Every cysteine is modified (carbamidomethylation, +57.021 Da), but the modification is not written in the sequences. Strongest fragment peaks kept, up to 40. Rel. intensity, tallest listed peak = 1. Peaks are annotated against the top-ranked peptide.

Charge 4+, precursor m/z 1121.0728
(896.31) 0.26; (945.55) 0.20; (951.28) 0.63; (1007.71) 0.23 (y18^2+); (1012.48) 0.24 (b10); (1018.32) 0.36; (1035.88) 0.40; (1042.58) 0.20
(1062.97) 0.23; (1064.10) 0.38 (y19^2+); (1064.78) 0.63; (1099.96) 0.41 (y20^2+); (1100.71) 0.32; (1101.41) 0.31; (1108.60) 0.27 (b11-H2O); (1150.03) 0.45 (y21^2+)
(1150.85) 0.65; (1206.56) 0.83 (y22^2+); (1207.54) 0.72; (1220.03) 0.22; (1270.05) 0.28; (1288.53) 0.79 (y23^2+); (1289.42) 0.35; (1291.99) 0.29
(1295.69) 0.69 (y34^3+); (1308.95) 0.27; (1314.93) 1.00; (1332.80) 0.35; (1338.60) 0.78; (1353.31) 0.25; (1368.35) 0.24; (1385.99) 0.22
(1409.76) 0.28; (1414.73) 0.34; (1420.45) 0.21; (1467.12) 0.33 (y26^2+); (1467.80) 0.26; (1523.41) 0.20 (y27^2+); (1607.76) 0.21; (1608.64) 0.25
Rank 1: QIDIAGPGFINFYLDNQYLTAIIPEAIEK[Label:13C(6)15N(2)]GDQFGHVNESK[Label:13C(6)15N(2)] - fairly high
Molecular formula: C192[13C]12H306N46[15N]4O63
Error: +1.3 ppm
Cleavages seen: 10 of 39
Protein match: Arginine--tRNA ligase (argS, A6QER9)
Neutral mass: 4480.262 Da

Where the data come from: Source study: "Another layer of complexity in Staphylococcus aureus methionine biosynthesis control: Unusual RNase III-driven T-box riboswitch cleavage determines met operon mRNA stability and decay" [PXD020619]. The sample was taken from Staphylococcus aureus subsp. aureus str. Newman. Digestion of the proteins employed trypsin. MS/MS fragmentation: CID. Expect fragment mass errors of up to 0.5 m/z.